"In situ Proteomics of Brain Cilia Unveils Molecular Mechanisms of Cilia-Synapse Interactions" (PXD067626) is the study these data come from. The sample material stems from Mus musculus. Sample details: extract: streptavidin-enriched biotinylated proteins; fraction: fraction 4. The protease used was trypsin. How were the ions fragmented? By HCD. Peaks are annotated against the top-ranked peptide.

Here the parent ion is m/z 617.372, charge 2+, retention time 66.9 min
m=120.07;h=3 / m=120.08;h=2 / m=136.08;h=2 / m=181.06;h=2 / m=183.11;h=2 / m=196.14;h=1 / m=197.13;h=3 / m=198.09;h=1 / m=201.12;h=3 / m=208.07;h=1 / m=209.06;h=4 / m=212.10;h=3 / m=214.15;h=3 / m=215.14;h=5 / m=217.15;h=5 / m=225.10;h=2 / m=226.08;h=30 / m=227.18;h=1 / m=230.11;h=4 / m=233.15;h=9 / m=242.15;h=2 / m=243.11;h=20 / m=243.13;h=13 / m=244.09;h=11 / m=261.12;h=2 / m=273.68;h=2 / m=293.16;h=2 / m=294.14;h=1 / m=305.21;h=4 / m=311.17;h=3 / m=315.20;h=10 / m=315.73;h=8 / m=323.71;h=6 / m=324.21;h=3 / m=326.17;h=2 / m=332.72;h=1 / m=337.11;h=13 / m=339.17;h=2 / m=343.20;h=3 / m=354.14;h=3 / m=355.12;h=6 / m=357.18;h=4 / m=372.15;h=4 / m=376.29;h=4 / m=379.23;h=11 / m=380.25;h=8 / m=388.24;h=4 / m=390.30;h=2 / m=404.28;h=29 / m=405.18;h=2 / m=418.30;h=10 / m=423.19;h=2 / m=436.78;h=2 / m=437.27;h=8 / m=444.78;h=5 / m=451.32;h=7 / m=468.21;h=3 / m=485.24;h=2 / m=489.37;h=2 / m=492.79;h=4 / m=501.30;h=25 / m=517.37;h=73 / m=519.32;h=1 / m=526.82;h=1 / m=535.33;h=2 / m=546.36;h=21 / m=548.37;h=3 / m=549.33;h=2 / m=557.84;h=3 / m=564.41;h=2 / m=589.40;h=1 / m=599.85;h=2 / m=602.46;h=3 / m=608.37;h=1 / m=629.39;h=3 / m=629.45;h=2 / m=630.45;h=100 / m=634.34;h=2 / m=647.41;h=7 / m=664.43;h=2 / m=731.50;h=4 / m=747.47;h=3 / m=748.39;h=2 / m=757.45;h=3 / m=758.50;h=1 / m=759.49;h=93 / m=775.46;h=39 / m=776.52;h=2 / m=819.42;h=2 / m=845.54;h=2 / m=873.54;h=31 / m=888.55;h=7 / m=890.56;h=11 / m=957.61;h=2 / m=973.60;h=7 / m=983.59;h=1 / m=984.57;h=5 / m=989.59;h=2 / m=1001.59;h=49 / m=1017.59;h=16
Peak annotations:
120.07 y1 +T
233.15 y2 +I
404.28 b1 +[TMTpro]-V
517.37 b2 +L
630.45 b3 +L
759.49 b4 +E
873.54 b5 +N
1001.59 b6 +Q
215.14 y2-H2O
343.20 y3-H2O
983.59 b6-H2O
984.57 b6-NH3
376.29 a1
489.37 a2
602.46 a3
731.50 a4
845.54 a5
973.60 a6
608.37 precursor-H2O++
214.15 int QI-CO
226.08 int EN-H2O
227.18 int LL
242.15 int QI
243.11 int NQ
243.13 int LE
244.09 int EN
339.17 int LEN-H2O
354.14 int ENQ-H2O
357.18 int LEN
372.15 int ENQ
485.24 int LENQ
305.21 tag ion
First choice: [TMTpro]-VLLENQIT [99%]
Formula: C49[13C]7H97N11[15N]2O17 | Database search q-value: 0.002 | Protein: Calcium-dependent secretion activator 1 (Cadps, Q80TJ1) | Position in protein: 790-797 | Neutral mass: 1232.729 Da | Termini: one end was not made by the enzyme | Stretches of unproven order: none